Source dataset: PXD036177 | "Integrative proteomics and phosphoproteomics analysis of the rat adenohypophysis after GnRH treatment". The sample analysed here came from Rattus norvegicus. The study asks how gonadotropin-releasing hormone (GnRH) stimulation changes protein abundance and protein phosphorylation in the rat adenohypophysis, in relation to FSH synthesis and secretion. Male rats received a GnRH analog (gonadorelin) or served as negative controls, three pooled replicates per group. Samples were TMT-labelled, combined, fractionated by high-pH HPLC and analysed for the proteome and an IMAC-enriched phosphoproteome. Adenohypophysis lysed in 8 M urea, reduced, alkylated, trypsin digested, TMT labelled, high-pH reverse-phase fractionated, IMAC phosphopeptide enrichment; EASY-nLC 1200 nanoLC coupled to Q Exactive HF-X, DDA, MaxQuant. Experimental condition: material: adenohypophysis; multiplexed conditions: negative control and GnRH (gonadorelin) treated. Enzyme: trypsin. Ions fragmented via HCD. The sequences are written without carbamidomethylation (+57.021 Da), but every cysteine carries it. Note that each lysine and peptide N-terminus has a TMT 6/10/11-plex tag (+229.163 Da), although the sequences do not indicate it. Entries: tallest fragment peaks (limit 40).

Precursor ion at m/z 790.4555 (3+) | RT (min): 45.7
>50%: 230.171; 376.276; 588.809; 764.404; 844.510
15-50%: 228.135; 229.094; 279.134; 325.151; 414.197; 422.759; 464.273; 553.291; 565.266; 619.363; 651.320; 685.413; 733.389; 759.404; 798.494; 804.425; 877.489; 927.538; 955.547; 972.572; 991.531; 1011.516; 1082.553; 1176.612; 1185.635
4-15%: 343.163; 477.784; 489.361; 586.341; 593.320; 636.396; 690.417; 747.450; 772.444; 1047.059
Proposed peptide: EVQVLESGGGLVQPGNSLK, 99%
Modified residues: only the fixed ones | Explained intensity: 42% | Protein match: Ig-like domain-containing protein (A0ABK0L8V9) | Position in protein: 1-19
Fragment annotation: 376.276 = y1, 489.361 = y2, 747.450 = y5, 844.510 = y6, 422.759 = y6(2+), 972.572 = y7, 586.341 = b3, 685.413 = b4, 798.494 = b5, 927.538 = b6, 1185.635 = b10, 955.547 = y7-NH3, 477.784 = y7-H2O(2+), 228.135 = int. GGL, 230.171 = cleaved tag